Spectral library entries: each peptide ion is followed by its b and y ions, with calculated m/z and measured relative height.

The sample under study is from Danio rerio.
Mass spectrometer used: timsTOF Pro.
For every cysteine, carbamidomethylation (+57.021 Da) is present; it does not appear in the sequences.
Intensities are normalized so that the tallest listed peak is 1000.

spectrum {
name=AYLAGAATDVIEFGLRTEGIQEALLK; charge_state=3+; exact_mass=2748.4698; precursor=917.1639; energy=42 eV
质荷比 | 相对强度 | 归属
348.192 | 1000 | b3
1066.583 | 539 | y19++
235.108 | 469 | b2
958.546 | 330 | y17++
852.470 | 271 | y15++
1201.650 | 271 | y23++
719.372 | 212 | b8
476.250 | 205 | b5
260.197 | 198 | y2
1102.102 | 194 | y20++
1258.192 | 187 | y24++
787.949 | 176 | y14++
618.325 | 165 | b7
444.318 | 154 | y4
373.281 | 146 | y3
547.287 | 125 | b6
701.419 | 114 | y6
714.414 | 99 | y13++
1137.621 | 92 | y21++
1166.131 | 92 | y22++
871.525 | 84 | y8
573.361 | 66 | y5
1016.060 | 55 | y18++
933.468 | 48 | b10
419.229 | 37 | b4
685.904 | 37 | y12++
834.399 | 37 | b9
909.012 | 33 | y16++
}

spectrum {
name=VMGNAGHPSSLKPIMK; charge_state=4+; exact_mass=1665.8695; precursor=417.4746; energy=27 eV
质荷比 | 相对强度 | 归属
488.290 | 1000 | y4
391.237 | 486 | y3
500.797 | 322 | y9++
278.153 | 266 | y2
288.138 | 249 | b3
569.326 | 243 | y10++
718.888 | 243 | y14++
408.754 | 226 | y7++
597.837 | 220 | y11++
452.270 | 215 | y8++
903.533 | 215 | y8
729.469 | 209 | y6
616.385 | 169 | y5
334.153 | 153 | b7++
764.351 | 141 | b8
633.355 | 136 | y12++
402.181 | 130 | b4
1137.645 | 62 | y10
816.501 | 56 | y7
1000.586 | 51 | y9
1194.666 | 51 | y11
}

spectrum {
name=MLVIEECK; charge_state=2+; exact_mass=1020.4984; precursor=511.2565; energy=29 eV
质荷比 | 相对强度 | 归属
565.229 | 1000 | y4
678.313 | 854 | y5
777.381 | 769 | y6
436.186 | 599 | y3
307.143 | 445 | y2
245.132 | 348 | b2
344.200 | 304 | b3
890.465 | 279 | y7
715.370 | 227 | b6
457.284 | 174 | b4
}

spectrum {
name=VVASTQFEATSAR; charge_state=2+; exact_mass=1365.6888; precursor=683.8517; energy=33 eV
质荷比 | 相对强度 | 归属
781.384 | 1000 | y7
634.315 | 959 | y6
1010.490 | 959 | y9
434.236 | 898 | y4
909.442 | 735 | y8
1168.559 | 735 | y11
505.273 | 592 | y5
333.188 | 571 | y3
357.213 | 469 | b4
270.181 | 428 | b3
1097.522 | 184 | y10
}

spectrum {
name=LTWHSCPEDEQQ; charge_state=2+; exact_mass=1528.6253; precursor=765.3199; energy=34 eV
质荷比 | 相对强度 | 归属
538.277 | 1000 | b4
519.205 | 849 | y4
275.135 | 686 | y2
401.218 | 674 | b3
1126.462 | 674 | b9
404.178 | 651 | y3
785.340 | 604 | b6
625.309 | 570 | b5
1255.505 | 453 | b10
992.363 | 395 | y8
1011.435 | 349 | b8
745.300 | 337 | y6
905.331 | 128 | y7
1383.563 | 128 | b11
}

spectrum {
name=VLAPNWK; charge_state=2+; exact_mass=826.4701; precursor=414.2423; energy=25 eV
质荷比 | 相对强度 | 归属
615.325 | 1000 | y5
544.288 | 921 | y4
728.409 | 435 | y6
447.235 | 323 | y3
333.192 | 175 | y2
213.160 | 27 | b2
}

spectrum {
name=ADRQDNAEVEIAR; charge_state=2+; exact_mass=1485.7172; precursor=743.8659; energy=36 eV
质荷比 | 相对强度 | 归属
359.240 | 1000 | y3
901.474 | 757 | y8
787.431 | 716 | y7
586.258 | 676 | b5
587.351 | 676 | y5
900.381 | 648 | b8
716.394 | 581 | y6
488.283 | 554 | y4
1128.492 | 500 | b10
771.338 | 487 | b7
1144.559 | 324 | y10
343.172 | 311 | b3
999.449 | 311 | b9
700.301 | 297 | b6
471.231 | 284 | b4
}

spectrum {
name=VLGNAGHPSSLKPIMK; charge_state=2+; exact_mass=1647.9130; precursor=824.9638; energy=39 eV
质荷比 | 相对强度 | 归属
488.290 | 1000 | y4
391.237 | 249 | y3
1000.586 | 129 | y9
833.426 | 120 | b9
903.533 | 115 | y8
649.342 | 105 | b7
384.224 | 103 | b4
1033.542 | 86 | b11
1258.690 | 81 | b13
512.283 | 71 | b6
729.469 | 71 | y6
278.153 | 70 | y2
1371.774 | 70 | b14
1194.666 | 64 | y11
746.394 | 56 | b8
1265.703 | 53 | y12
816.501 | 41 | y7
1436.768 | 41 | y14
616.385 | 37 | y5
1137.645 | 36 | y10
1161.637 | 20 | b12
455.261 | 15 | b5
920.458 | 15 | b10
}

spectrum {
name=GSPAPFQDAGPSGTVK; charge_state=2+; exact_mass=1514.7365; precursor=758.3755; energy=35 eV
质荷比 | 相对强度 | 归属
313.151 | 1000 | b4
347.229 | 760 | y3
716.394 | 630 | y8
1106.548 | 560 | y11
557.272 | 520 | b6
242.114 | 400 | b3
1203.600 | 390 | y12
645.357 | 370 | y7
588.335 | 300 | y6
831.421 | 220 | y9
685.330 | 200 | b7
404.250 | 190 | y4
928.416 | 190 | b10
959.479 | 190 | y10
410.203 | 100 | b5
800.357 | 100 | b8
}